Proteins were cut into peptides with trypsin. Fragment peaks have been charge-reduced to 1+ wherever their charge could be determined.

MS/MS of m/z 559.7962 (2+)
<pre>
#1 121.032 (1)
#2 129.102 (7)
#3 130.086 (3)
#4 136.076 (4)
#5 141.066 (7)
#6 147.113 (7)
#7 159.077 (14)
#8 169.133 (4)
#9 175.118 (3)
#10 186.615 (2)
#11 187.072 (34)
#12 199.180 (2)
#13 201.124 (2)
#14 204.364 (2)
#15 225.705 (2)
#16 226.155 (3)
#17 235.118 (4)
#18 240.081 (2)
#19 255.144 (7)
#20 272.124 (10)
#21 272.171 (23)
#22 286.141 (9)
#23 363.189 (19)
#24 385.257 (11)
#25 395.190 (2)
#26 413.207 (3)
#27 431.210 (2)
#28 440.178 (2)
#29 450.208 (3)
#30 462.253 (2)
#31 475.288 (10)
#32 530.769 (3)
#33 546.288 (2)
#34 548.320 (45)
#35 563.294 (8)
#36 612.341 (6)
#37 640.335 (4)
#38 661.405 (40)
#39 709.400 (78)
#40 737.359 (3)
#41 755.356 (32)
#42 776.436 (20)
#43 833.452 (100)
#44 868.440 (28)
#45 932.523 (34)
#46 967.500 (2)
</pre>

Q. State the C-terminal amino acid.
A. It is arginine (R).

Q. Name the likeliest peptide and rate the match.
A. GEVGDIYIPR
Probability: 0.99

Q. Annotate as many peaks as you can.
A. y7 at 833.452, y4 at 548.320, y5 at 661.405, y8 at 932.523, b2 at 187.072, y2 at 272.171, y6 at 776.436, a2 at 159.077, y3 at 385.257, VGD internal at 272.124, b3 at 286.141, y2-17 at 255.144, imm Y at 136.076, y1 at 175.118, b5-18 at 440.178

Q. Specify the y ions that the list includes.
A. y1, y2, y3, y4, y5, y6, y7 and y8.

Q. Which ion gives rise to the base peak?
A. The signal at m/z 833.452 corresponds to y7, namely the last 7 residues (GDIYIPR), charge 1+.